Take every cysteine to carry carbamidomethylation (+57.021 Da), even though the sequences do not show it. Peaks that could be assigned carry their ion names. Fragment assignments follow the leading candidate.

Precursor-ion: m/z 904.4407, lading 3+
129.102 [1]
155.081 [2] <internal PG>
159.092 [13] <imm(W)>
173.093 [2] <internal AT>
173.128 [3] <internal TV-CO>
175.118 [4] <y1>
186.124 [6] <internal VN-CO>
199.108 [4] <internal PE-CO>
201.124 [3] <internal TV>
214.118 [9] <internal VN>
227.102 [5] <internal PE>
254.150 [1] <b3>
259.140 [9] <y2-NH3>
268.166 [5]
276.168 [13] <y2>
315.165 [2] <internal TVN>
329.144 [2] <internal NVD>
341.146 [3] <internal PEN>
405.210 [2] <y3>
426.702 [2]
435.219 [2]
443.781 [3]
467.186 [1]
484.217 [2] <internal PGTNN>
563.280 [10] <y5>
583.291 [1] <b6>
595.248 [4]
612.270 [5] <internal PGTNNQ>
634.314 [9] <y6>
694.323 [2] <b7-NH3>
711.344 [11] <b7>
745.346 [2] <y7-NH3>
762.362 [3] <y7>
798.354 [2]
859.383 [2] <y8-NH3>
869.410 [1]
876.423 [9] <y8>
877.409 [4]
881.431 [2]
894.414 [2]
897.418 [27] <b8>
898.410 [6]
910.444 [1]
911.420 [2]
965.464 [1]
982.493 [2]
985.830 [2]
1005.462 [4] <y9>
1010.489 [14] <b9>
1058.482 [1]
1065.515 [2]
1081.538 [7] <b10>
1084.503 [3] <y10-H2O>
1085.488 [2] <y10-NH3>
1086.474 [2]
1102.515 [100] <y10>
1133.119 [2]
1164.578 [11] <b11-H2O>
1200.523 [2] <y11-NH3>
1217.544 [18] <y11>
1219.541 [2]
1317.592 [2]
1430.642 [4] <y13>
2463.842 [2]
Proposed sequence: VPGTNNQWLATVNVDPENQAGTETR
Assignment confidence: 99%
Formula: C114H179N35O42 | Precursor error: +2.1 ppm | Matched intensity: 85% | Backbone bonds with an ion: 17 of 24 | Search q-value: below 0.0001 | Protein: Flagellar hook protein FlgE (flgE, Q56326) | Stretches of unproven order: V1-G3, T4-N6, T11-V12, N13-V14, G21-T22

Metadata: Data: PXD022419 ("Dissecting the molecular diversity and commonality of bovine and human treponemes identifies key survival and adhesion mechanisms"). The protein sample was treated with trypsin for digestion. Source instrument: Q Exactive.